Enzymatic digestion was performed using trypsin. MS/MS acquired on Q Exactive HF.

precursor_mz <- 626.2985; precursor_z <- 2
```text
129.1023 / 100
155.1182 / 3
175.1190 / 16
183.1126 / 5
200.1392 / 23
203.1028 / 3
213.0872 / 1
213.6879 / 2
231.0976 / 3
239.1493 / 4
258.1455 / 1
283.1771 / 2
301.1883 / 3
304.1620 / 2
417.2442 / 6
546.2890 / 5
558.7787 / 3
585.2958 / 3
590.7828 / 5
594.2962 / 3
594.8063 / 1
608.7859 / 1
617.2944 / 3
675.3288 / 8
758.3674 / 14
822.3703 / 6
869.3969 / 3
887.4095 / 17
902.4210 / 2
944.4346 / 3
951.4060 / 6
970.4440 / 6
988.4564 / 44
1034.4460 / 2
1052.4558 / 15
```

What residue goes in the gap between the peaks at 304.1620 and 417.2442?
The peaks are 113.0822 apart, matching leucine or isoleucine (L/I) with residue mass 113.0841.

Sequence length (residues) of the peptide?
The peptide has 10 residues.

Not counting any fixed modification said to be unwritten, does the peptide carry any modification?
Yes. To report: oxidation on M5.

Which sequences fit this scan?
  AKTEM[Oxidation]EELER (confidence 0.99)

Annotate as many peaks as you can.
175.1190: y1, 304.1620: y2, 417.2442: y3, 546.2890: y4, 675.3288: y5, 822.3703: y6, 951.4060: y7, 1052.4558: y8, 590.7828: y9++, 200.1392: b2, 301.1883: b3, 758.3674: y6-CH4SO, 887.4095: y7-CH4SO, 988.4564: y8-CH4SO, 1034.4460: y8-H2O, 558.7787: y9-CH4SO++, 183.1126: b2-NH3, 283.1771: b3-H2O, 594.2962: precursor-CH4SO++, 617.2944: precursor-H2O++

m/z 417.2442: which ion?
For m/z 417.2442, the assignment is y3: the last 3 residues (LER), charge 1+.

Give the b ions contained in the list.
b2 and b3.